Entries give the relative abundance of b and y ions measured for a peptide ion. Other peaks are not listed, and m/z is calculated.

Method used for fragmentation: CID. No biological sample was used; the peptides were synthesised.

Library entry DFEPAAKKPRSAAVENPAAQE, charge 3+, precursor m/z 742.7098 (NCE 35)
263.103;5 b2
276.119;4 y2
347.156;2 y3
380.187;1 b7++
392.145;5 b3
418.193;1 y4
444.235;1 b8++
489.198;1 b4
492.761;1 b9++
515.246;8 y5
560.235;1 b5
614.328;1 b11++
621.807;1 y12++
629.289;2 y6
631.272;1 b6
649.846;2 b12++
670.334;1 y13++
685.365;2 b13++
734.381;1 y14++
734.899;1 b14++
758.332;1 y7
759.367;1 b7
798.429;1 y15++
799.420;9 b15++
833.947;1 y16++
856.442;51 b16++
857.400;14 y8
869.466;2 y17++
887.462;1 b8
904.968;2 b17++
917.992;24 y18++
928.437;1 y9
940.487;51 b18++
976.005;100 b19++
982.513;3 y19++
984.515;1 b9
999.474;1 y10
1040.035;19 b20++
1056.048;1 y20++
1086.506;1 y11
1140.616;1 b10
1298.685;1 b12
1339.660;1 y13
1369.722;1 b13
1467.755;1 y14

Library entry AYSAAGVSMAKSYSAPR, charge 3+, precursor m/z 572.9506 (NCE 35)
172.108;1 y3++
175.119;1 y1
235.108;7 b2
272.172;1 y2
297.156;1 y5++
322.140;2 b3
340.672;1 y6++
343.209;2 y3
393.177;2 b4
404.719;2 y7++
430.241;8 y4
440.238;1 y8++
464.214;3 b5
505.758;6 y9++
519.258;3 b11++
521.235;1 b6
549.274;10 y10++
562.774;2 b12++
593.304;2 y5
598.808;3 y11++
620.304;3 b7
627.319;26 y12++
644.306;4 b13++
662.838;13 y13++
680.336;5 y6
687.822;2 b14++
698.356;12 y14++
707.336;1 b8
723.340;1 b15++
741.872;100 y15++
808.431;1 y7
823.404;2 y16++
838.376;1 b9
879.468;1 y8
909.413;1 b10
1010.509;1 y9
1037.508;1 b11
1097.541;1 y10
1124.541;1 b12
1287.604;1 b13
1324.668;1 y13
1374.636;1 b14

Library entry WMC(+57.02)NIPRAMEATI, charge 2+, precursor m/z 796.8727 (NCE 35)
233.150;2 y2
304.187;2 y3
318.127;4 b2
396.208;1 y7++
433.229;3 y4
444.734;1 y8++
478.158;6 b3
501.276;2 y9++
515.242;1 b8++
558.298;2 y10++
564.270;5 y5
580.762;3 b9++
592.201;6 b4
635.307;3 y6
638.313;10 y11++
645.283;14 b10++
680.802;49 b11++
705.285;45 b5
731.325;52 b12++
791.408;2 y7
802.337;1 b6
888.461;100 y8
958.439;4 b7
1001.545;9 y9
1029.476;5 b8
1115.588;12 y10
1160.516;17 b9
1275.618;19 y11
1289.559;10 b10
1360.596;12 b11
1406.659;1 y12
1461.644;1 b12

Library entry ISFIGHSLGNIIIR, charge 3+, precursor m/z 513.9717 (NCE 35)
175.119;3 y1
201.123;9 b2
201.147;9 y3++
257.689;1 y4++
288.203;5 y2
314.711;1 y5++
328.182;1 b6++
343.221;1 y6++
348.192;2 b3
371.698;2 b7++
399.763;2 y7++
401.287;21 y3
428.240;7 b8++
443.279;4 y8++
456.751;5 b9++
461.276;4 b4
511.809;1 y9++
513.772;1 b10++
514.371;1 y4
518.297;1 b5
540.320;14 y10++
570.314;9 b11++
596.862;19 y11++
626.856;3 b12++
628.414;4 y5
655.356;1 b6
670.396;100 y12++
683.398;1 b13++
685.436;10 y6
713.912;58 y13++
742.388;2 b7
798.520;2 y7
855.472;1 b8
885.552;1 y8
912.494;2 b9
1022.611;1 y9
1026.537;1 b10
1079.632;1 y10
1139.621;1 b11
1252.705;1 b12

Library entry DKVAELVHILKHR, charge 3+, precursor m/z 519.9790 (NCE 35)
156.593;1 y2++
172.102;1 b3++
175.119;8 y1
244.129;13 b2
272.142;1 b5++
277.182;1 y4++
312.178;11 y2
328.684;1 b6++
333.724;5 y5++
343.198;15 b3
378.219;3 b7++
402.254;11 y6++
414.235;5 b4
440.273;10 y3
446.748;11 b8++
451.788;11 y7++
503.290;15 b9++
508.330;75 y8++
543.277;6 b5
553.357;19 y4
559.832;3 b10++
572.851;21 y9++
608.370;89 y10++
623.880;8 b11++
656.361;10 b6
657.904;100 y11++
666.441;17 y5
692.409;6 b12++
755.430;4 b7
803.500;7 y6
892.489;3 b8
902.568;1 y7
1005.573;1 b9
1015.652;1 y8
1118.657;1 b10
1144.695;1 y9
1246.752;1 b11

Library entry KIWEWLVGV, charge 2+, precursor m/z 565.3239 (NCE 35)
175.108;22 y2
242.186;2 b2
274.176;17 y3
279.158;1 b4++
372.197;1 b5++
387.260;22 y4
428.266;12 b3
428.739;12 b6++
478.274;19 b7++
506.784;19 b8++
557.308;23 b4
573.340;10 y5
702.382;9 y6
743.388;28 b5
856.472;40 b6
888.461;7 y7
955.540;100 b7
1001.545;1 y8
1012.561;12 b8

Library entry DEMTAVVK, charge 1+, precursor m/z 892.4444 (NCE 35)
245.077;1 b2
345.250;18 y3
376.117;22 b3
416.287;15 y4
477.165;11 b4
517.334;17 y5
548.202;53 b5
647.271;100 b6
648.375;42 y6
746.339;52 b7
777.417;51 y7